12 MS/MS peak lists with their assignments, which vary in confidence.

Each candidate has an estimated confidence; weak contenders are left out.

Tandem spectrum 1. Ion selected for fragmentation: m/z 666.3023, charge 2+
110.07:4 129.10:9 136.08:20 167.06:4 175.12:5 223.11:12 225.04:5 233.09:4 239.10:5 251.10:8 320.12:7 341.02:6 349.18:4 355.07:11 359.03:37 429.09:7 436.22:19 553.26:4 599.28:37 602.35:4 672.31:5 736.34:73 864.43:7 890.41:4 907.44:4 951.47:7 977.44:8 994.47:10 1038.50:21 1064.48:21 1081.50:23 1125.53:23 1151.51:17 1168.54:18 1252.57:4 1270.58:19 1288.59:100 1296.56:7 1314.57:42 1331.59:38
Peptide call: YSSSK[+43.0058]HYSSSR
Posterior probability: 90%
Mass error: -0.1 ppm
Measured neutral mass: 1330.590 Da
Peak assignments:
y1 175.12
y3 349.18
y4 436.22
y5 599.28
y6 736.34
y7 907.44
y8 994.47
y9 1081.50
y10 1168.54
b2 251.10
y7-NH3 890.41
y8-NH3 977.44
y9-NH3 1064.48
y10-NH3 1151.51
b2-H2O 233.09
b3-H2O 320.12
a2 223.11
parent 1331.59
imm. H 110.07
imm. Y 136.08

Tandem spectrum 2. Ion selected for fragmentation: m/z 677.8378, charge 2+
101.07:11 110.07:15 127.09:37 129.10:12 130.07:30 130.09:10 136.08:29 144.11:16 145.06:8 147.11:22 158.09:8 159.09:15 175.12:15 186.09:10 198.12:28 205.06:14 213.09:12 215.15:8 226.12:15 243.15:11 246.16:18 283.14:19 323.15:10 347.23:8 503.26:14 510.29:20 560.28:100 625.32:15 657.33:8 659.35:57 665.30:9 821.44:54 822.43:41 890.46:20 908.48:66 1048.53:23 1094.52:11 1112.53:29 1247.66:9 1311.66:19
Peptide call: K[+43.0058]AGM[+15.9949]SPVDYTVK
Posterior probability: 90%
Mass error: +0.9 ppm
Measured neutral mass: 1353.661 Da
Peak assignments:
y1 147.11
y3 347.23
y4 510.29
y5 625.32
y7 821.44
y8 908.48
y10 1112.53
b2 243.15
y1-H2O 129.10
y1-NH3 130.09
y8-H2O 890.46
y10-CH4SO 1048.53
y10-H2O 1094.52
b2-NH3 226.12
b3-NH3 283.14
a1 144.11
a2 215.15
GM[+15.9949] internal 205.06
imm. Y 136.08

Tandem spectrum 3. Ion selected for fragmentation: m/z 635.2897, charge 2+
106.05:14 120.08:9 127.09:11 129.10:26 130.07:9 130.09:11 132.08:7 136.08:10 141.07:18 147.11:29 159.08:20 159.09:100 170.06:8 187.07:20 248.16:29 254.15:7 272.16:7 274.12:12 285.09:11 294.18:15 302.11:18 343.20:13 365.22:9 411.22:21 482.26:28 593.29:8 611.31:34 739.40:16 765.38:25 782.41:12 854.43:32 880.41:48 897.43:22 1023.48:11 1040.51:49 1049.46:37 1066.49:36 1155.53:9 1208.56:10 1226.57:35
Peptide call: ADWDKD[+57.0215]AYTK
Posterior probability: 45%
Runners-up: ADWDK[+57.0215]DAYTK [30%]
Measured neutral mass: 1268.565 Da
Peak assignments, assuming the first:
y1 147.11
y2 248.16
y3 411.22
y4 482.26
y6 782.41
y7 897.43
b2 187.07
y1-H2O 129.10
y1-NH3 130.09
y6-NH3 765.38
y7-NH3 880.41
y8-NH3 1066.49
a2 159.08
DW-CO internal 274.12
DW internal 302.11
imm. Y 136.08
imm. W 159.09

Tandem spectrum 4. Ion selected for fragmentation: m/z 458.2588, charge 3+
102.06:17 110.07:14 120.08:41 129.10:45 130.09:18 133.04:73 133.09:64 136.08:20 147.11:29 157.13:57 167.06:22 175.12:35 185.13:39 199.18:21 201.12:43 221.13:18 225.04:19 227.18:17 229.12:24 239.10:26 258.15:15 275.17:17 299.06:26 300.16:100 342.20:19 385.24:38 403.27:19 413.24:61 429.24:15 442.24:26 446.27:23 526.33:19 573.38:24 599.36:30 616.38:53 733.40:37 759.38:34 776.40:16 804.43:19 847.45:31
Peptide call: LADILAC[+57.0215]GLK[+43.0058]QK
Posterior probability: 90%
Mass error: +0.1 ppm
Measured neutral mass: 1371.755 Da
Peak assignments:
y1 147.11
y2 275.17
y3 446.27
y5 616.38
y6 776.40
y7 847.45
b2 185.13
b3 300.16
b4 413.24
b5 526.33
y1-H2O 129.10
y1-NH3 130.09
y2-NH3 258.15
y3-NH3 429.24
y5-NH3 599.36
y6-NH3 759.38
a2 157.13
a4 385.24
IL-CO internal 199.18
DI-CO internal 201.12
IL internal 227.18
DI internal 229.12
DIL internal 342.20
imm. C(cam) 133.04

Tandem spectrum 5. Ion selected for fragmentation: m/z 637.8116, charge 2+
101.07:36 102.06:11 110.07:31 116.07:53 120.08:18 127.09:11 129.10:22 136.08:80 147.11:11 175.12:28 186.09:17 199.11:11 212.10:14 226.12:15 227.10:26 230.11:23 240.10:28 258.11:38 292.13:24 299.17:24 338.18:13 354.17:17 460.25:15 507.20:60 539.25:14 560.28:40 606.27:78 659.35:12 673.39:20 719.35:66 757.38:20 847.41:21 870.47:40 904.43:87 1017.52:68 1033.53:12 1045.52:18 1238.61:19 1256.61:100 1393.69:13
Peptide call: QEIGQIVGC[+57.0215]S[+27.9949]R
Posterior probability: 90%
Mass error: +0.1 ppm
Measured neutral mass: 1273.609 Da
Peak assignments:
y1 175.12
y4 507.20
y5 606.27
y6 719.35
y7 847.41
y8 904.43
y9 1017.52
b2 258.11
b2-H2O 240.10
b3-NH3 354.17
b5-NH3 539.25
a1 101.07
a2 230.11
GQ internal 186.09
IGQ internal 299.17
imm. E 102.06

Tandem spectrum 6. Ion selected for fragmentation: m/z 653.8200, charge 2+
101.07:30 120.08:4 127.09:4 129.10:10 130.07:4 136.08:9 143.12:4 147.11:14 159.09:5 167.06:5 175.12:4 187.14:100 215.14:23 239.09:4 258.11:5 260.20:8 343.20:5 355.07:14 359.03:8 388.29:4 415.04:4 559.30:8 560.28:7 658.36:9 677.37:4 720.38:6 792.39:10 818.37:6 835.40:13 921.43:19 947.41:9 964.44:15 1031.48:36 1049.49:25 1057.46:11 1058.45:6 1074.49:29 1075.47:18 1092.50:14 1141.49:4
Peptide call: TLQEDC[+57.0215]EK[+43.0058]LK
Posterior probability: 65%
Measured neutral mass: 1305.625 Da
Peak assignments:
y1 147.11
y2 260.20
y5 720.38
y6 835.40
y7 964.44
y8 1092.50
b2 215.14
b3 343.20
y1-H2O 129.10
y6-NH3 818.37
y7-NH3 947.41
y8-H2O 1074.49
y8-NH3 1075.47
a2 187.14
QE internal 258.11
imm. Q 101.07

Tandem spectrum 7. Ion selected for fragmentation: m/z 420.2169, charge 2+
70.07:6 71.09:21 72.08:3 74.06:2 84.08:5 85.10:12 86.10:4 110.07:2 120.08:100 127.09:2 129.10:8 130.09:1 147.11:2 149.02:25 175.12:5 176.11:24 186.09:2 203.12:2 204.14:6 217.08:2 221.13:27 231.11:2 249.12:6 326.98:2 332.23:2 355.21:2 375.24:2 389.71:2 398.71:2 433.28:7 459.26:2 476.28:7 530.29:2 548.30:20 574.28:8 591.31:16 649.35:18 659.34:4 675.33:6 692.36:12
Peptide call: FTDTK[+43.0058]GK
Posterior probability: 90%
Mass error: +0.9 ppm
Measured neutral mass: 838.419 Da
Peak assignments:
y1 147.11
y2 204.14
y3 375.24
y4 476.28
y5 591.31
y6 692.36
b2 249.12
y1-H2O 129.10
y1-NH3 130.09
y4-NH3 459.26
y5-NH3 574.28
y6-NH3 675.33
b2-H2O 231.11
a2 221.13
TD internal 217.08
imm. T 74.06
imm. K-NH3 84.08
imm. F 120.08

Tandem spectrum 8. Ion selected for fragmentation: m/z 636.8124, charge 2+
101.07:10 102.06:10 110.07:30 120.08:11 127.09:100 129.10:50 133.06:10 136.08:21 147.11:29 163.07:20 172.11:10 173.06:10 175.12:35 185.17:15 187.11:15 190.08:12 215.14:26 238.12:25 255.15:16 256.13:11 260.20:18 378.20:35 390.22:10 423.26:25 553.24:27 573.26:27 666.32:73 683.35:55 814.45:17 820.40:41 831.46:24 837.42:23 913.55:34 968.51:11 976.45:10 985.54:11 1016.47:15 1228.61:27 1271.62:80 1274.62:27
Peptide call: HAADSALK[+43.0058]SSVSG
Posterior probability: 40%
Measured neutral mass: 1271.610 Da
Peak assignments:
y2 163.07
b6 553.24
b7 666.32
b8 837.42
y10-NH3 976.45
b8-NH3 820.40
imm. H 110.07

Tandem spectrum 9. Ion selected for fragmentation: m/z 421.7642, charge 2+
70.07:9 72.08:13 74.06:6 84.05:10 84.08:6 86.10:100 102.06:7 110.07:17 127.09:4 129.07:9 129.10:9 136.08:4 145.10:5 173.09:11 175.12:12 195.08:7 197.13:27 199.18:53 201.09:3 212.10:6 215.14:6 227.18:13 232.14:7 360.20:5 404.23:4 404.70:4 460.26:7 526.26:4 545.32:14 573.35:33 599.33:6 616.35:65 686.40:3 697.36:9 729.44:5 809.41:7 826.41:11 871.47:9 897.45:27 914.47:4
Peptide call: IIAGAK[+43.0058]AR
Posterior probability: 85%
Mass error: +0.5 ppm
Measured neutral mass: 841.514 Da
Peak assignments:
y1 175.12
y5 545.32
y6 616.35
y7 729.44
b2 227.18
y6-NH3 599.33
a2 199.18
AG internal 129.07
imm. L/I 86.10

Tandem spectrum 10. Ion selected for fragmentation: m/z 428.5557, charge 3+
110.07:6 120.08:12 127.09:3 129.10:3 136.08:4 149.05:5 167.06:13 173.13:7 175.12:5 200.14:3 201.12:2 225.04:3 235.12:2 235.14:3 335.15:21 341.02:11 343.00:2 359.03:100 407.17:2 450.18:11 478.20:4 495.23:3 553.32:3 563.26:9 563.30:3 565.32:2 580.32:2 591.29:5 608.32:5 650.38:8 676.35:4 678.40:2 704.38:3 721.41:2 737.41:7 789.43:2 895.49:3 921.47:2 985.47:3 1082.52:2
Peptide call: K[+43.0058]DHALLIDC[+57.0215]R
Posterior probability: 80%
Runners-up: [+43.0058]-KDHALLIDC[+57.0215]R [10%]
Measured neutral mass: 1282.645 Da
Peak assignments, assuming the first:
y1 175.12
y2 335.15
y3 450.18
y4 563.26
y5 676.35
y6 789.43
b4 495.23
b5 608.32
b6 721.41
b3-NH3 407.17
b5-NH3 591.29
b6-NH3 704.38
a5 580.32
imm. H 110.07

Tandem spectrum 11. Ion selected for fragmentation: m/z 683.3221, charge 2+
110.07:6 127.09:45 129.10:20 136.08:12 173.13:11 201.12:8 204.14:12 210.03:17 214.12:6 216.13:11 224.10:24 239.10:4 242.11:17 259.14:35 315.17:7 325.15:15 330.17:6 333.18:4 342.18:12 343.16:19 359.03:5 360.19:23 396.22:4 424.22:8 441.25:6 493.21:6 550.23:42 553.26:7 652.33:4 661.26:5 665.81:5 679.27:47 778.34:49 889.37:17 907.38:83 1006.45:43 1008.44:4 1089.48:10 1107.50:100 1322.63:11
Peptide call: SK[+43.0058]TVEVEGC[+57.0215]EGK
Posterior probability: 90%
Mass error: +4.0 ppm
Measured neutral mass: 1364.630 Da
Peak assignments:
y2 204.14
y3 333.18
y4 493.21
y5 550.23
y6 679.27
y7 778.34
y8 907.38
y9 1006.45
y10 1107.50
b2 259.14
b3 360.19
y1-H2O 129.10
y3-H2O 315.17
y6-H2O 661.26
y8-H2O 889.37
y10-H2O 1089.48
b2-NH3 242.11
b3-H2O 342.18
b3-NH3 343.16
b4-H2O 441.25
TV-CO internal 173.13
TV internal 201.12
TVE internal 330.17

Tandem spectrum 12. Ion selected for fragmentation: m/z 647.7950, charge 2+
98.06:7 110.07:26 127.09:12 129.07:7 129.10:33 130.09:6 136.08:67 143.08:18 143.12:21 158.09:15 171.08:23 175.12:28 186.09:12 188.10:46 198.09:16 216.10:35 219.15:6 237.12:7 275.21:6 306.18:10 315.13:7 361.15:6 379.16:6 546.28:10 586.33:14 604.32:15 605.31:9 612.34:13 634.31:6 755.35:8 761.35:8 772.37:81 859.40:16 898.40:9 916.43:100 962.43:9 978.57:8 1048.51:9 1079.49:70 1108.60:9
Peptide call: NTYGSPE[+57.0215]QWR
Posterior probability: 55%
Measured neutral mass: 1293.575 Da
Peak assignments:
y1 175.12
y5 772.37
y6 859.40
y7 916.43
y8 1079.49
b2 216.10
b3 379.16
y1-NH3 158.09
y5-NH3 755.35
b2-H2O 198.09
b3-H2O 361.15
a2 188.10
E[+57.0215]Q internal 315.13
imm. Y 136.08

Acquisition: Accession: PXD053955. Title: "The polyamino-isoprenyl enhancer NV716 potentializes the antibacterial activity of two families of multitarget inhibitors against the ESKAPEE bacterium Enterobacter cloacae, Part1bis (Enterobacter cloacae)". The specimen is from Enterobacter cloacae. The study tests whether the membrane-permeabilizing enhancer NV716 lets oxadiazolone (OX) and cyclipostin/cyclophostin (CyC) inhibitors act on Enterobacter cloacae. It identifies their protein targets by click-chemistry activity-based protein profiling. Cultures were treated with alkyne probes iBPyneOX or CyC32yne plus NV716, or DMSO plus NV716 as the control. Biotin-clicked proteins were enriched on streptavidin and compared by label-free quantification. Digestion protease: trypsin. The data come from Q Exactive Plus. Multiply charged fragments may be listed at their singly charged m/z, since the data were charge-deconvoluted.